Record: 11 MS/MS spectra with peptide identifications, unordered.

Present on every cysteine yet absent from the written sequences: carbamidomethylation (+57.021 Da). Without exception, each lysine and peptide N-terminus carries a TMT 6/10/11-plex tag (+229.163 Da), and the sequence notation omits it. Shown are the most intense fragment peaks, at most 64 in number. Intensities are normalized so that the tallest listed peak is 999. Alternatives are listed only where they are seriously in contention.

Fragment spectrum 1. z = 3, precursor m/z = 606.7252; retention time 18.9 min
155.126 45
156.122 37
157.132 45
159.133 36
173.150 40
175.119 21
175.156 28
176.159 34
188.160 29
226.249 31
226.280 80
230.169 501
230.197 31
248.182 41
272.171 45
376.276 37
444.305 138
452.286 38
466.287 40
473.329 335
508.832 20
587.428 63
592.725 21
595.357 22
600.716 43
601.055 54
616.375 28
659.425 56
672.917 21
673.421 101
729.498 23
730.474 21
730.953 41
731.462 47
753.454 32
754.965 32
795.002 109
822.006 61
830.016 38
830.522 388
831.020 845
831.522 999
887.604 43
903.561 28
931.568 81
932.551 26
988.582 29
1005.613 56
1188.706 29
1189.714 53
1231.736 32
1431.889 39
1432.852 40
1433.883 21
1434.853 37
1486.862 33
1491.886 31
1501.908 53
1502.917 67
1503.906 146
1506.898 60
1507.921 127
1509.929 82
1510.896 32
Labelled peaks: 376.276 (y1), 473.329 (y2), 887.604 (y4), 444.305 (y4^2), 508.832 (y5^2), 1231.736 (y7), 616.375 (y7^2), 587.428 (b1), 931.568 (b4), 466.287 (b4^2), 988.582 (b5), 673.421 (b6^2), 903.561 (a4), 600.716 (precursor-H2O^3), 601.055 (precursor-NH3^3), 230.169 (whole tag)
Proposed sequence: KSQEGKPK [99%]
Neutral mass: 1817.154 Da

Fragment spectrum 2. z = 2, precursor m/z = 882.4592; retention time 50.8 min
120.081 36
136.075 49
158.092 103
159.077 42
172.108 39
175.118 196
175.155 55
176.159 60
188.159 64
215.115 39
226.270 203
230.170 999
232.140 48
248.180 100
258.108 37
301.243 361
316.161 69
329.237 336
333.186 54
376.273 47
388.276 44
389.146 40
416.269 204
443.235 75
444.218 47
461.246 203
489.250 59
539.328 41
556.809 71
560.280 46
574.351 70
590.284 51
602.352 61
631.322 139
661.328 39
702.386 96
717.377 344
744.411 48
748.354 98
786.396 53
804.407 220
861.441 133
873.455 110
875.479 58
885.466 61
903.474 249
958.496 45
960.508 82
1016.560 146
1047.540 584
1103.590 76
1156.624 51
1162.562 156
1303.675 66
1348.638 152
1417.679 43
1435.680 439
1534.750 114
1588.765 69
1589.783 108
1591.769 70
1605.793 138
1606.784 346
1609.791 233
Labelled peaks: 175.118 (y1), 232.140 (y2), 333.186 (y3), 461.246 (y4), 590.284 (y5), 661.328 (y6), 748.354 (y7), 861.441 (y8), 960.508 (y9), 1047.540 (y10), 1162.562 (y11), 1348.638 (y12), 1435.680 (y13), 329.237 (b1), 416.269 (b2), 602.352 (b3), 717.377 (b4), 804.407 (b5), 903.474 (b6), 1016.560 (b7), 1103.590 (b8), 1303.675 (b10), 1589.783 (b13), 158.092 (y1-NH3), 215.115 (y2-NH3), 316.161 (y3-NH3), 443.235 (y4-H2O), 444.218 (y4-NH3), 1417.679 (y13-H2O), 786.396 (b5-H2O), 885.466 (b6-H2O), 1156.624 (b9-H2O), 301.243 (a1), 388.276 (a2), 574.351 (a3), 875.479 (a6), 873.455 (precursor-H2O^2), 159.077 (int SA), 258.108 (int EQ), 389.146 (int SWD), 230.170 (whole tag)
Proposed sequence: VSWDSVLSAEQTGR [99%]
Neutral mass: 1762.904 Da

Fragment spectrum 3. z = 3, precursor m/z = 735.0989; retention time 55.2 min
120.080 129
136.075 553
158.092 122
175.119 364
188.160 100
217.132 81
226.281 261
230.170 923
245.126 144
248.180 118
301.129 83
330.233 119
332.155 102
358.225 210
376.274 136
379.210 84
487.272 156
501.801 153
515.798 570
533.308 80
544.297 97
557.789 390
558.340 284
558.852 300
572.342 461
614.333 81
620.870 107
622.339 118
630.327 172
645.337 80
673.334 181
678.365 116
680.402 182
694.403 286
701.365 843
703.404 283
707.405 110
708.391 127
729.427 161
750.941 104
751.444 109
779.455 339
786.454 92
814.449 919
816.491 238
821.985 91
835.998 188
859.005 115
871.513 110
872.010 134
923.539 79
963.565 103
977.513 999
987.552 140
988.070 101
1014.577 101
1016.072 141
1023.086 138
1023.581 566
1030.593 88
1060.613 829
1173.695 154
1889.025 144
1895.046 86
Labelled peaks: 175.119 (y1), 533.308 (y5), 703.404 (y7), 816.491 (y8), 963.565 (y9), 1060.613 (y10), 1173.695 (y11), 859.005 (y14^2), 923.539 (y15^2), 358.225 (b1), 487.272 (b2), 544.297 (b3), 673.334 (b4), 1030.593 (b5), 515.798 (b5^2), 572.342 (b6^2), 620.870 (b7^2), 694.403 (b8^2), 750.941 (b9^2), 779.455 (b10^2), 835.998 (b11^2), 871.513 (b12^2), 158.092 (y1-NH3), 245.126 (y2-NH3), 332.155 (y3-NH3), 821.985 (y13-NH3^2), 330.233 (a1), 645.337 (a4), 729.427 (precursor-NH3^3), 120.080 (imm. F), 230.170 (whole tag), 751.444 (b9^2 isotope), 872.010 (b12^2 isotope)
Proposed sequence: QEGEKLPFLGLALSSR [99%]
Neutral mass: 2202.275 Da

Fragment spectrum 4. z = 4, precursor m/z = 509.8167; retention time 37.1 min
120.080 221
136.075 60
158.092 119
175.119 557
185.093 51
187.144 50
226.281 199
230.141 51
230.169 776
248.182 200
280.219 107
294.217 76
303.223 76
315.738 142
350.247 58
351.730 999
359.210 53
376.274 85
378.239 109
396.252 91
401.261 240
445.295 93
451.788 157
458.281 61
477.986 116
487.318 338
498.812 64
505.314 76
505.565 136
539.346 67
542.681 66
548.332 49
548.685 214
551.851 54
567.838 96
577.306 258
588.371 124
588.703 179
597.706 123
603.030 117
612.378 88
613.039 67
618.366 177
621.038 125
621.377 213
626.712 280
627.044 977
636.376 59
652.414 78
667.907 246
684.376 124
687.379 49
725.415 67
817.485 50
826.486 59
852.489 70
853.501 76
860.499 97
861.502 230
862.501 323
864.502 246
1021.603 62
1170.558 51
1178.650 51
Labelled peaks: 175.119 (y1), 577.306 (y5), 1021.603 (y7), 567.838 (y8^2), 618.366 (y9^2), 667.907 (y10^2), 725.415 (y11^2), 294.217 (b1^2), 351.730 (b2^2), 401.261 (b3^2), 451.788 (b4^2), 551.851 (b6^2), 487.318 (b7^3), 548.685 (b9^3), 597.706 (b10^3), 621.377 (b11^3), 158.092 (y1-NH3), 505.314 (precursor-H2O^4), 505.565 (precursor-NH3^4), 185.093 (int PS), 445.295 (int SK), 120.080 (imm. F), 230.169 (whole tag)
Proposed sequence: KDVTLSKPSFAR [99%]
Neutral mass: 2035.238 Da

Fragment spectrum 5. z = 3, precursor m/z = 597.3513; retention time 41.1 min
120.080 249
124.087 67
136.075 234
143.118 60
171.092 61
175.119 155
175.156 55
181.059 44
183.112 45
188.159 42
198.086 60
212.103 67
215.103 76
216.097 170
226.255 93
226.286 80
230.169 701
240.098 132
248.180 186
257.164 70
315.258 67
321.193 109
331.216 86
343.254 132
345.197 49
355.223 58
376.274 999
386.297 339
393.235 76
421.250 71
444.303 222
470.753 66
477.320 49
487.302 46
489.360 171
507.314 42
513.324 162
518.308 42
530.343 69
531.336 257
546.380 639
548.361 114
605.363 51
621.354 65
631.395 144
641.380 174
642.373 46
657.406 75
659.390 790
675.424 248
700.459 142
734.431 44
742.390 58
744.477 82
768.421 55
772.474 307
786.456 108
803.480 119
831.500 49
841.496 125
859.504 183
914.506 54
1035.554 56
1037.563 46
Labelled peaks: 376.274 (y1), 489.360 (y2), 546.380 (y3), 675.424 (y4), 803.480 (y5), 331.216 (b1), 444.303 (b2), 531.336 (b3), 659.390 (b4), 772.474 (b5), 859.504 (b6), 657.406 (y4-H2O), 786.456 (y5-NH3), 393.235 (y5-H2O^2), 914.506 (y6-NH3), 621.354 (y9-H2O^2), 513.324 (b3-H2O), 641.380 (b4-H2O), 642.373 (b4-NH3), 841.496 (b6-H2O), 631.395 (a4), 744.477 (a5), 198.086 (int SQ-H2O), 216.097 (int SQ), 230.169 (whole tag)
Proposed sequence: TLSQLSQQEGIK [99%]
Neutral mass: 1789.032 Da

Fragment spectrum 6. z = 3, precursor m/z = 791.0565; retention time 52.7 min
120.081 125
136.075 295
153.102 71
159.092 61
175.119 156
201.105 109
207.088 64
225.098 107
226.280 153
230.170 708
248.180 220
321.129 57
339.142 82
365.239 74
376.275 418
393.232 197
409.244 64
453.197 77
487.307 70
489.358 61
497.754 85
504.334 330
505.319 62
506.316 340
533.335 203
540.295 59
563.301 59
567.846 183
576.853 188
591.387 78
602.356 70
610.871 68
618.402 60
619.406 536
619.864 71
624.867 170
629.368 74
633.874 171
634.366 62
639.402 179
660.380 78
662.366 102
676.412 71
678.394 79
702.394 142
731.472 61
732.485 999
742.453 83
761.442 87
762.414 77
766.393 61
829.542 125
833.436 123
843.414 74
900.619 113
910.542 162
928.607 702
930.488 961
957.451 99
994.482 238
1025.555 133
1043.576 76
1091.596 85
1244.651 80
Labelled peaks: 175.119 (y1), 629.368 (y5), 742.453 (y6), 910.542 (y8), 393.232 (b1), 540.295 (b2), 843.414 (b5), 957.451 (b6), 365.239 (a1), 120.081 (imm. F), 136.075 (imm. Y), 230.170 (whole tag)
Proposed sequence: YFSSENMDGSNPALNVLQR [90%]
Neutral mass: 2370.148 Da

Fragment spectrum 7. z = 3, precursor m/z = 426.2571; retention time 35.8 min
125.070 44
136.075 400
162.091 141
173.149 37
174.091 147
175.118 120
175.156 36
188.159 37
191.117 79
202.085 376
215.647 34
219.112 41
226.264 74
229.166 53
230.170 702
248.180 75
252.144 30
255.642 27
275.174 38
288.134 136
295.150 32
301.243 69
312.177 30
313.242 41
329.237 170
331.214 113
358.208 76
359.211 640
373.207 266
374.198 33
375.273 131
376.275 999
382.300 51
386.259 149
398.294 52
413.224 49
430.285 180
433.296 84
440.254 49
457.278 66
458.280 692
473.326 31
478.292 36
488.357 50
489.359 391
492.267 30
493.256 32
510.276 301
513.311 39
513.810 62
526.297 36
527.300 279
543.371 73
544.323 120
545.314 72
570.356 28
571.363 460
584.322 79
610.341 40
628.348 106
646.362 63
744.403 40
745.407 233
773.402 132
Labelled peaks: 175.118 (y1), 312.177 (y2), 413.224 (y3), 510.276 (y4), 255.642 (y4^2), 329.237 (b1), 458.280 (b2), 571.363 (b3), 295.150 (y2-NH3), 492.267 (y4-H2O), 301.243 (a1), 430.285 (a2), 543.371 (a3), 230.170 (whole tag)
Proposed sequence: VELPVPTHR [99%]
Neutral mass: 1275.749 Da

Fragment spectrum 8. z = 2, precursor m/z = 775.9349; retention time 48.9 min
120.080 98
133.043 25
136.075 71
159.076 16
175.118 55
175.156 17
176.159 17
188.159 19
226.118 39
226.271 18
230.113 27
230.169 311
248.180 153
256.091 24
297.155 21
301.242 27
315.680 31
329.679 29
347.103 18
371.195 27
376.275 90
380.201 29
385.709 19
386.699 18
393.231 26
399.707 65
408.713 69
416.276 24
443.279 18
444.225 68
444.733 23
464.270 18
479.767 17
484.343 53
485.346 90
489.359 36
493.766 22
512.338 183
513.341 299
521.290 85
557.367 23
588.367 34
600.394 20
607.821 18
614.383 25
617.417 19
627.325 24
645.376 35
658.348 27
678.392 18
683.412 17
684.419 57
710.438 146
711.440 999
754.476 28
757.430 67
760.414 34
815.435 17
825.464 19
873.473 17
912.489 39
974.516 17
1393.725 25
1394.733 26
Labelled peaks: 376.275 (y1), 825.464 (y5), 464.270 (b2), 627.325 (b3), 120.080 (imm. F), 136.075 (imm. Y), 230.169 (whole tag)
Proposed sequence: FSYVNSFTK [90%]
Neutral mass: 1549.855 Da

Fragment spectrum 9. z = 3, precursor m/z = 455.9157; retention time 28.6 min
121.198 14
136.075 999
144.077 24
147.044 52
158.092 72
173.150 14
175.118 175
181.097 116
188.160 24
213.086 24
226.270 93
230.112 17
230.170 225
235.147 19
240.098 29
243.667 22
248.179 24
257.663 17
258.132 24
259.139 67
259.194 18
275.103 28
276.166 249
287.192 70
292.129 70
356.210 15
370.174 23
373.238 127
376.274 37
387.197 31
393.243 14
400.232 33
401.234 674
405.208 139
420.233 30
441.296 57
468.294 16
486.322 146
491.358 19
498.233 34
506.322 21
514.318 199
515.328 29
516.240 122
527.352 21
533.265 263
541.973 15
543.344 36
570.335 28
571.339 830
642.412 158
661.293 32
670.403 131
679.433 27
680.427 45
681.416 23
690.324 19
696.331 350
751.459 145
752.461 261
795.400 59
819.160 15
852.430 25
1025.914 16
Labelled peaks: 175.118 (y1), 276.166 (y2), 405.208 (y3), 533.265 (y4), 696.331 (y5), 795.400 (y6), 287.192 (b1), 401.234 (b2), 514.318 (b3), 571.339 (b4), 670.403 (b5), 158.092 (y1-NH3), 259.139 (y2-NH3), 387.197 (y3-H2O), 516.240 (y4-NH3), 258.132 (y4-H2O^2), 259.194 (a1), 373.238 (a2), 486.322 (a3), 543.344 (a4), 642.412 (a5), 292.129 (int YQ), 136.075 (imm. Y), 230.170 (whole tag)
Proposed sequence: GNLGVYQETR [99%]
Neutral mass: 1364.725 Da

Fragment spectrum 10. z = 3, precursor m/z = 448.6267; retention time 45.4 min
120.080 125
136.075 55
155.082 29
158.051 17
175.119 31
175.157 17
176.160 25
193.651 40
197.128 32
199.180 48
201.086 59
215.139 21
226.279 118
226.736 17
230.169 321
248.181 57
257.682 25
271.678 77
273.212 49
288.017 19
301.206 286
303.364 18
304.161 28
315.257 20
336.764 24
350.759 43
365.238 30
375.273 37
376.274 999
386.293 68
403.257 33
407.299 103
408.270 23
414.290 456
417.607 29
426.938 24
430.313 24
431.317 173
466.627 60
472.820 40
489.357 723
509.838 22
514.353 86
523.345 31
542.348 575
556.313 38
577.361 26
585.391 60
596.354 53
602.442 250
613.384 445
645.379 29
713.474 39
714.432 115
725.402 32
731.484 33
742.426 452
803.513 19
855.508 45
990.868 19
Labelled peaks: 376.274 (y1), 489.357 (y2), 602.442 (y3), 731.484 (y4), 301.206 (b1), 414.290 (b2), 542.348 (b3), 613.384 (b4), 742.426 (b5), 855.508 (b6), 713.474 (y4-H2O), 596.354 (b4-NH3), 725.402 (b5-NH3), 273.212 (a1), 386.293 (a2), 514.353 (a3), 585.391 (a4), 714.432 (a5), 201.086 (int AE), 230.169 (whole tag)
Proposed sequence: AIQAELLK [99%]
Neutral mass: 1342.858 Da

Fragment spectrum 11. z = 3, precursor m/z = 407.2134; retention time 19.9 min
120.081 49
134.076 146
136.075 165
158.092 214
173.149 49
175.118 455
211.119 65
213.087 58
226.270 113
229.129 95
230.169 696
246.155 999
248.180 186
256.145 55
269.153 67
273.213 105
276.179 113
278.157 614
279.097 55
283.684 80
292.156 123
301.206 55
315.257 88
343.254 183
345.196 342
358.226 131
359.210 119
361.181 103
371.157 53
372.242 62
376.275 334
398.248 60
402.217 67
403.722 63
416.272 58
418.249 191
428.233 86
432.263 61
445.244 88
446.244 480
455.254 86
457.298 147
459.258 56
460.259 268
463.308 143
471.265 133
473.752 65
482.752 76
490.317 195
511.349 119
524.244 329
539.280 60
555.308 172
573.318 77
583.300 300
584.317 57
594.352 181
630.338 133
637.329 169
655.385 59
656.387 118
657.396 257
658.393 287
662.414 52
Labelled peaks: 175.118 (y1), 246.155 (y2), 361.181 (y3), 524.244 (y4), 637.329 (y5), 345.196 (b1), 446.244 (b2), 583.300 (b3), 292.156 (b3^2), 158.092 (y1-NH3), 229.129 (y2-NH3), 428.233 (b2-H2O), 418.249 (a2), 555.308 (a3), 136.075 (imm. Y), 230.169 (whole tag)
Proposed sequence: DTHIYDAR [99%]
Neutral mass: 1218.618 Da

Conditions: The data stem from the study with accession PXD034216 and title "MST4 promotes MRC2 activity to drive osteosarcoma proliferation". Source species: Homo sapiens. Sample details: strain: SaOS-2; material: osteosarcoma cells; tmt mix: MST4 overexpression and empty vector control, three replicates each. The peptides come from proteins digested with trypsin. Mass spectrometer Orbitrap Fusion, fragmentation HCD.